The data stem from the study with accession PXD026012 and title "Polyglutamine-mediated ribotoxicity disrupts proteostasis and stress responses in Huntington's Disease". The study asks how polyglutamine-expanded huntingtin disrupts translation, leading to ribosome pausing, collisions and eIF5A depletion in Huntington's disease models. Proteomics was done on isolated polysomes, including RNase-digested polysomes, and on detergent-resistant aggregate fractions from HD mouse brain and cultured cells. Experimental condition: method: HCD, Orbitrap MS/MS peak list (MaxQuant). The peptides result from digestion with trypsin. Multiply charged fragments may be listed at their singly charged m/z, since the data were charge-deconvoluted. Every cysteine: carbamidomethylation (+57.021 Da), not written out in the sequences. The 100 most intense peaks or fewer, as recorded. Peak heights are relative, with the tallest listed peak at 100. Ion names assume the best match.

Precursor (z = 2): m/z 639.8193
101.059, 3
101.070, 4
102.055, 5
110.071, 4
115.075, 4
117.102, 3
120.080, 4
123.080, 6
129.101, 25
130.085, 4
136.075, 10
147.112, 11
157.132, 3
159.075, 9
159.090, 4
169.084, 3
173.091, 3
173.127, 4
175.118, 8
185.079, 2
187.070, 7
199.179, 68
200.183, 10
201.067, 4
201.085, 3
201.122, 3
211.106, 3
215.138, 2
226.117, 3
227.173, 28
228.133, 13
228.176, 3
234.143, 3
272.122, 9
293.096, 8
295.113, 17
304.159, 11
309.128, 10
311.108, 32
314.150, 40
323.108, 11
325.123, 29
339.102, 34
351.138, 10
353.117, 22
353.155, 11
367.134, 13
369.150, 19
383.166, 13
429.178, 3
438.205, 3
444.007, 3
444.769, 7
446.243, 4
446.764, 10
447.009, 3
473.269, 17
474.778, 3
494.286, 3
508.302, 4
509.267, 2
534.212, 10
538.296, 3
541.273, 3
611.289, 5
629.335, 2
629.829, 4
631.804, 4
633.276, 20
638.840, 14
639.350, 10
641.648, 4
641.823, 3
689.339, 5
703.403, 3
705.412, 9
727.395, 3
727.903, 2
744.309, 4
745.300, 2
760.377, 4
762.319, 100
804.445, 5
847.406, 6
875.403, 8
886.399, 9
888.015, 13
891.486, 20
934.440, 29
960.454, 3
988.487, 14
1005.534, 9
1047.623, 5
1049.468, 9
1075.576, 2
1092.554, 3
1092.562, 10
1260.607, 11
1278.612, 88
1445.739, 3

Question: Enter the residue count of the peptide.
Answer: Residue count: 11.

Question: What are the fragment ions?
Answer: 129.101 [y1-H2O], 891.486 [y7], 988.487 [y8-NH3], 147.112 [y1], 1092.562 [y9], 1005.534 [y8], 159.075 [a2], 705.412 [y6], 187.070 [b2], 102.055 [E immonium], 159.090 [W immonium], 130.085 [y1-NH3], 446.243 [y7(2+)]

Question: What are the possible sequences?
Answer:
1. DASNWSTEKLK 99%

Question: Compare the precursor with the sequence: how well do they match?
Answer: Error -0.9 ppm vs. calculated m/z 639.8199.